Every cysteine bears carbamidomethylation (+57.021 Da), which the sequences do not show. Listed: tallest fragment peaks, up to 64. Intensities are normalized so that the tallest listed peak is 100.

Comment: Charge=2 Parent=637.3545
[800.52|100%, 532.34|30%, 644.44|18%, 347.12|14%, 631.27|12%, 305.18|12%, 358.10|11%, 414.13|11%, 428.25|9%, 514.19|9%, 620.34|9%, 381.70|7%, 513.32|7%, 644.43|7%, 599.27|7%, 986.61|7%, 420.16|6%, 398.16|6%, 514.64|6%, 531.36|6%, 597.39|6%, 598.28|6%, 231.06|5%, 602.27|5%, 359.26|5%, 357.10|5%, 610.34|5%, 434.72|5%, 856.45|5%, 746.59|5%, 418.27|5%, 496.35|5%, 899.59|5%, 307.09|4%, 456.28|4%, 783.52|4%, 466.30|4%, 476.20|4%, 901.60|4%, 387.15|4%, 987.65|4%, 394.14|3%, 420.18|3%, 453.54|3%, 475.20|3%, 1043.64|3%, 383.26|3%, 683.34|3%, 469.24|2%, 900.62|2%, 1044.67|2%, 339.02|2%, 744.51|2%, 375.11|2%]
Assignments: 305.18: y3 | 418.27: y4 | 644.43: y6 | 800.52: y8 | 899.59: y9 | 986.61: y10 | 1043.64: y11 | 231.06: b2 | 375.11: b4 | 856.45: b9 | 513.32: y11-H2O++ | 357.10: b4-H2O | 347.12: a4
Leading candidate: DDGSVGVIILTGK, 99%
PTMs: none
Calculated monoisotopic mass: 1272.6925 Da
Precursor error: +1.5 ppm
Intensity explained: 42%
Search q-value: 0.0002
Neutral mass: 1272.694 Da
Order taken from the database: G6-V7, T11-K13

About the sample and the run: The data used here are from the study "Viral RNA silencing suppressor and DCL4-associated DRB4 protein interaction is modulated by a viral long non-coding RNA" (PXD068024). The specimen is from Nicotiana benthamiana. Agroinfiltrated leaves; biotin 200 µM for 6 h; RIPA lysis, desalting, streptavidin bead enrichment, on-bead trypsin digestion; nanoElute 2 with timsTOF Pro 2, DDA. Anti-Flag immunoprecipitation runs on Q Exactive Plus. Sample conditions: material: leaf; treatment: TurboID-EYFP-p14 (bait); extract: streptavidin enrichment of biotinylated proteins; dose: 200 µM biotin; time: 40 h post-infiltration plus 6 h biotin; method: timsTOF Pro 2, DDA. The protease here was trypsin.